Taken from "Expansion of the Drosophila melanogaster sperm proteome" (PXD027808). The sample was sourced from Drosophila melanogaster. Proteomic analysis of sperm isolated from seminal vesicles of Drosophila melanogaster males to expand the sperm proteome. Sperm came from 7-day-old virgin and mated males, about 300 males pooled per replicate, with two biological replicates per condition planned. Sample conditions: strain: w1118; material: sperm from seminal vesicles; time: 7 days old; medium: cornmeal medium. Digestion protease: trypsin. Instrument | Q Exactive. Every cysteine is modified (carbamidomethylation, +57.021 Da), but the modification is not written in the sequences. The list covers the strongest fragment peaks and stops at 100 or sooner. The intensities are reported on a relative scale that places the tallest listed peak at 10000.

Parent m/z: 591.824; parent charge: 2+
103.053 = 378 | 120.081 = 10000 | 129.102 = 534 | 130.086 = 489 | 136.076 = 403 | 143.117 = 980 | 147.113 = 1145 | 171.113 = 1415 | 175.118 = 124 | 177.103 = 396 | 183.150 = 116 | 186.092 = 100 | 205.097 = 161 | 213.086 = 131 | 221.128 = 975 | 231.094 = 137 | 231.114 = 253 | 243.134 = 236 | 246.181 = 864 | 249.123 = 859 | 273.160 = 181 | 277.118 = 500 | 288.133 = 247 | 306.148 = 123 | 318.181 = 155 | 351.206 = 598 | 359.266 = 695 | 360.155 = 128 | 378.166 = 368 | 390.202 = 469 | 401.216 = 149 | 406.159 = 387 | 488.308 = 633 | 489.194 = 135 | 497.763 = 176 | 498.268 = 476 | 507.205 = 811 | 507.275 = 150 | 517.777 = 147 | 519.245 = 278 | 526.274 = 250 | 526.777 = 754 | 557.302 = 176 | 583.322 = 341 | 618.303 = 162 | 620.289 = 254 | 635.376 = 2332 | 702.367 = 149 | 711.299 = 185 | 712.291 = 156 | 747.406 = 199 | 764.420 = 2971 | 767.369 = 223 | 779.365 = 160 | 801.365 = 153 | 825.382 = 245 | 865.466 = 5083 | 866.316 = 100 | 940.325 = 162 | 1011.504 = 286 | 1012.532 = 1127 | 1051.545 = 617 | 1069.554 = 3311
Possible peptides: {"LGFTEFELVK": "almost certain, 99%"}
Bond coverage: 9 of 9 | Species: Drosophila melanogaster | Measured neutral mass: 1181.633 Da
Peak labels:
imm. F	120.081
y1-H2O	129.102
y1-NH3	130.086
a2	143.117
y1	147.113
b2	171.113
internal-GF-CO	177.103
internal-GF	205.097
internal-FT-CO	221.128
internal-FT-H2O	231.114
internal-EL	243.134
y2	246.181
internal-FT	249.123
internal-EF	277.118
b3	318.181
y3	359.266
internal-FTE-H2O	360.155
internal-FTE	378.166
internal-FEL	390.202
b4-H2O	401.216
internal-EFE	406.159
y4	488.308
y8-H2O++	497.763
internal-TEFE	507.205
internal-EFEL	519.245
y9-H2O++	526.274
y5	635.376
y6	764.420
y7	865.466
y8	1012.532
y9-H2O	1051.545
y9	1069.554